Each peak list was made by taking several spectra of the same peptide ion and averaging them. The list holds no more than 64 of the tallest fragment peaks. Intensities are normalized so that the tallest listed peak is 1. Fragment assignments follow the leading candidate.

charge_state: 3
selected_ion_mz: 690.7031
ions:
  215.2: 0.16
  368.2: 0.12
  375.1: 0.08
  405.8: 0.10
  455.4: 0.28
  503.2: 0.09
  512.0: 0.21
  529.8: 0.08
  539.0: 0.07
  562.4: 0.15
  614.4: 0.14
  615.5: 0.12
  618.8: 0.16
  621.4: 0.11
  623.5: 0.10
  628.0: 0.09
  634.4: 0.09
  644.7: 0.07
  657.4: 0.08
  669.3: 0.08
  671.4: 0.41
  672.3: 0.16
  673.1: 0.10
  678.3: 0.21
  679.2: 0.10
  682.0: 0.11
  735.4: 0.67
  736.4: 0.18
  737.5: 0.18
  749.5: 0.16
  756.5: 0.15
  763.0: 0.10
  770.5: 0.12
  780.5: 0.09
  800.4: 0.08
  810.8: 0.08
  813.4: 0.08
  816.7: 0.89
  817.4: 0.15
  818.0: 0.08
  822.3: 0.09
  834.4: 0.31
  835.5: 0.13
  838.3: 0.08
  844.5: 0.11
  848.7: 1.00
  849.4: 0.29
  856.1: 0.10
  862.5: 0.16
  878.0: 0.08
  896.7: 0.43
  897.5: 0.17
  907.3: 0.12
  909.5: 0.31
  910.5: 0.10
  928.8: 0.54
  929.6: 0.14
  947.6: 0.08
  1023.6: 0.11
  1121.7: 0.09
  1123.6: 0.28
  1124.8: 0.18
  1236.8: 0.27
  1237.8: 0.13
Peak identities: 215.2 is b(2); 368.2 is y(8)^2; 375.1 is b(3); 562.4 is b(10)^2; 618.8 is b(11)^2; 621.4 is y(6); 657.4 is y(19)^3; 678.3 is y(7); 679.2 is y(7) 13C; 735.4 is y(8); 736.4 is y(8) 13C; 756.5 is y(15)^2; 817.4 is y(9)-17; 834.4 is y(9); 835.5 is y(9) 13C; 848.7 is y(17)^2; 928.8 is y(18)^2; 947.6 is y(10); 1123.6 is b(10); 1124.8 is b(10) 13C; 1236.8 is b(11); 1237.8 is b(11) 13C
Shortlist:
1) TLC[Carbamidomethyl]PSLRPVVIVGGGGQM[Oxidation]GR (0.99)
Explained intensity: 44% | Protein: T-protein (tyrA, P07023) | Organism: Escherichia coli

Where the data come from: Origin (species): Escherichia coli. The data were collected using HCD fragmentation. Expect fragment mass errors of up to 0.5 m/z.